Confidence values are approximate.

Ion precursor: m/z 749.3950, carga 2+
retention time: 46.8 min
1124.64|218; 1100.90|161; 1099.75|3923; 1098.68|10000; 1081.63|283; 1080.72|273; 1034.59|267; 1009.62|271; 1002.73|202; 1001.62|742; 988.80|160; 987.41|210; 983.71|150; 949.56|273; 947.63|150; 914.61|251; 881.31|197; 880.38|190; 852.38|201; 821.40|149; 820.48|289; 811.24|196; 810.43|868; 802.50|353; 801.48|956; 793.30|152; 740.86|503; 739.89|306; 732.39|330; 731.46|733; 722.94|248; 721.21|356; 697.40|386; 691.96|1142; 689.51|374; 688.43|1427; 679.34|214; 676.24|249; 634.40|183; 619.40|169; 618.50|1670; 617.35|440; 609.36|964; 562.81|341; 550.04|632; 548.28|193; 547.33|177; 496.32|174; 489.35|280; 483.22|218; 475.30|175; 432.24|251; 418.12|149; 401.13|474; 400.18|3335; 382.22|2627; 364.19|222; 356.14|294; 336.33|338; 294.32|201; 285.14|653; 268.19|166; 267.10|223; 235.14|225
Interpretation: DFHPSLIAQNLSR (prob. 0.99)
Calculated monoisotopic mass: 1496.7736 Da; Mass error: +1.2 ppm; Precursor neutral mass: 1496.775 Da; Residues the ladder does not order: N10-R13
Annotated peaks: 489.35 y4, 617.35 y5, 688.43 y6, 801.48 y7, 914.61 y8, 1001.62 y9, 1098.68 y10, 550.04 y10^2, 618.50 y11^2, 691.96 y12^2, 400.18 b3, 697.40 b6, 810.43 b7, 1009.62 b9, 1080.72 y10-H2O, 1081.63 y10-NH3, 609.36 y11-H2O^2, 382.22 b3-H2O, 679.34 b6-H2O, 235.14 a2, 401.13 b3 M+1, 689.51 y6 M+1, 802.50 y7 M+1, 811.24 b7 M+1, 1002.73 y9 M+1, 1099.75 y10 M+1

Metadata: The origin of the sample is Cutibacterium granulosum DSM 20700. Protein cleavage by trypsin. Which instrument and fragmentation? Orbitrap Fusion Lumos and CID. Fragments were measured at unit resolution, so match them within 0.5 m/z.